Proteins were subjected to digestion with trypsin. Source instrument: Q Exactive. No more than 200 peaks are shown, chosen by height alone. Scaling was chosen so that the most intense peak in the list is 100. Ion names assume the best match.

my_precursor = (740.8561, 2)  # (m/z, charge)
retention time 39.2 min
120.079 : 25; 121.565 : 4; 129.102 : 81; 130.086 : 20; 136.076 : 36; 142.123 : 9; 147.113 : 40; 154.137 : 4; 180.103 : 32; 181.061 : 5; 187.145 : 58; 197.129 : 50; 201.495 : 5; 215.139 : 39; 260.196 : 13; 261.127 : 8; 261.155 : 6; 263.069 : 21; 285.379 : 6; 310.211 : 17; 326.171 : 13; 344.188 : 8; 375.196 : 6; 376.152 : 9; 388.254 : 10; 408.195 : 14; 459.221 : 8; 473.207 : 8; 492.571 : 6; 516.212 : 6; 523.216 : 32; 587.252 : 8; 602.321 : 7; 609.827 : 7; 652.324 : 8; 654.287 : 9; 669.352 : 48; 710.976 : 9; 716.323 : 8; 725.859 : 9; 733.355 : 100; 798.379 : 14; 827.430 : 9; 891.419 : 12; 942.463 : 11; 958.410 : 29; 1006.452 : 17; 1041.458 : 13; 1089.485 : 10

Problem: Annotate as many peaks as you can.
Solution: [(733.355, "y6"), (129.102, "y1-18"), (187.145, "a2"), (197.129, "b2-18"), (147.113, "y1"), (215.139, "b2"), (523.216, "y4"), (263.069, "int M[+15.9949]D"), (130.086, "y1-17"), (1006.452, "y9"), (310.211, "b3-18"), (408.195, "y3"), (326.171, "int PLD"), (891.419, "y8"), (1089.485, "y10-64"), (376.152, "int LM[+15.9949]D"), (827.430, "y8-64"), (716.323, "y6-17"), (459.221, "y4-64"), (261.127, "int LM[+15.9949]"), (587.252, "int PLDM[+15.9949]N"), (473.207, "int PLDM[+15.9949]"), (261.155, "y2")]

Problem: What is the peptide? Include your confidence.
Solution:
- ITLM[+15.9949]DGTPLDM[+15.9949]NK (high, 99%)

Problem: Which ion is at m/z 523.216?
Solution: Identity of m/z 523.216: y4 - the last 4 residues (DMNK), charge 1+.

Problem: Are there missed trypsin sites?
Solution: No site was missed.

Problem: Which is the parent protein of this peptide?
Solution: 5'-nucleotidase (TPE_0395, S6A2R0, Treponema pedis), residues 500 to 512.